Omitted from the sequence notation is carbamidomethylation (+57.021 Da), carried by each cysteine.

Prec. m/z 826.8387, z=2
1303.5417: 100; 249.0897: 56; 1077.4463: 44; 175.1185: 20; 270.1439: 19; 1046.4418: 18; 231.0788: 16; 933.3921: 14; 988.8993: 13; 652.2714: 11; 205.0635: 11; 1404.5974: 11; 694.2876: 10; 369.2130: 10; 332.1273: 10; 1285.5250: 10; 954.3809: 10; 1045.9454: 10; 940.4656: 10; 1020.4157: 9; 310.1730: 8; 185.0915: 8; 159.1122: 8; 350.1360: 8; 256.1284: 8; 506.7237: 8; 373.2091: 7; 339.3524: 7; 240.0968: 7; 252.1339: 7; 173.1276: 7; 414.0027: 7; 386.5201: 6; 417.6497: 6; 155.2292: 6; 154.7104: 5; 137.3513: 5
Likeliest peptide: M[Oxidation]TTPEGSSYEYTDR (prob. 0.90)
Elemental formula: C68H101N17O29S | Error: -2.6 ppm | Source protein: Acriflavin resistance protein (Fjoh_2940, A5FFQ9) | Residues: 564-577 | Residues whose order the peaks leave open: M1-T2, P4-E5, S8-D13
Assigned peaks: 175.1185 y1 | 933.3921 y7 | 1020.4157 y8 | 1077.4463 y9 | 1303.5417 y11 | 652.2714 y11++ | 1404.5974 y12 | 249.0897 b2 | 350.1360 b3 | 1285.5250 y11-H2O | 694.2876 y12-NH3++ | 185.0915 b2-CH4SO | 231.0788 b2-H2O | 332.1273 b3-H2O

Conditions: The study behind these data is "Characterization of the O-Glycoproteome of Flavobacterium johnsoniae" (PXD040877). Sample from Flavobacterium johnsoniae UW101. Conditions of this sample: strain: UW101; extract: SDS-PAGE gel bands, trypsin digest. Protease: trypsin. Spectrometer: Orbitrap Fusion Lumos.